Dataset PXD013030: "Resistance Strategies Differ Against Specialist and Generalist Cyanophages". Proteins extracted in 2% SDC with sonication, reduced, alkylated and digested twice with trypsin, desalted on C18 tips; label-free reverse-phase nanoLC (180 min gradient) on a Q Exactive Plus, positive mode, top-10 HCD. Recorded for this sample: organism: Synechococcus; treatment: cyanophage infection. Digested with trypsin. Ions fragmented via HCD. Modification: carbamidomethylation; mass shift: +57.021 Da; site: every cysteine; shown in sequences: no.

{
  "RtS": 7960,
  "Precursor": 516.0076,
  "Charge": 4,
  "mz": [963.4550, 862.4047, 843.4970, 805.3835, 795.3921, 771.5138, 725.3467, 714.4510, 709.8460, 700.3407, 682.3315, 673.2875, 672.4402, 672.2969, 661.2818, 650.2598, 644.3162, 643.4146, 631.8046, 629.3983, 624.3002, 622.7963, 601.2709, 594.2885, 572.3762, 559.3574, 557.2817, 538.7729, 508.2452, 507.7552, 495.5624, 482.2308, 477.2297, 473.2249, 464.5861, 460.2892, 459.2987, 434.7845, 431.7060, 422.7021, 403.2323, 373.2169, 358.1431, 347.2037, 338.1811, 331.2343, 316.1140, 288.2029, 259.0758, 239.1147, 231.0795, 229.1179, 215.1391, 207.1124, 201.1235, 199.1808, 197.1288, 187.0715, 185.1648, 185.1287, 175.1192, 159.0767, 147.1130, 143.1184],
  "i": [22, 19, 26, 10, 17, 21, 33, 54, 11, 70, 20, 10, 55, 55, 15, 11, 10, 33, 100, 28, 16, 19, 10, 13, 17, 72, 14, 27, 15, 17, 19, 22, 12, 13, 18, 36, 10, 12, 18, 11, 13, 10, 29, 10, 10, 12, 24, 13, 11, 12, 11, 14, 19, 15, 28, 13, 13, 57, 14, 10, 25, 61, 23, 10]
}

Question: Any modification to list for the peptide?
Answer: The answer is no.

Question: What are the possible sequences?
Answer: VTHASFGVGEITHTFGSGEK 0.99

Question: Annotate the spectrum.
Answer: y1 at 147.1130 | b2 at 201.1235 | b3 at 338.1811 | y8-H2O 2+ at 422.7021 | y8 2+ at 431.7060 | y9-H2O 2+ at 473.2249 | y5 at 477.2297 | y9 2+ at 482.2308 | y10 2+ at 538.7729 | y11-H2O 2+ at 594.2885 | y12-H2O 2+ at 622.7963 | y6 at 624.3002 | y12 2+ at 631.8046 | b7-H2O at 682.3315 | b7 at 700.3407 | y14 2+ at 709.8460 | y7 at 725.3467 | y8 at 862.4047 | y9 at 963.4550

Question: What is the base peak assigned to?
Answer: m/z 631.8046 is identified as y12 2+, representing the last 12 residues (GEITHTFGSGEK), charge 2+.

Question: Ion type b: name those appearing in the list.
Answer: b2, b3 and b7.

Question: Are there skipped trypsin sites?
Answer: The peptide contains none.

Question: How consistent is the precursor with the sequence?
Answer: By calculation the m/z is 516.0064, which means an error of +2.4 ppm.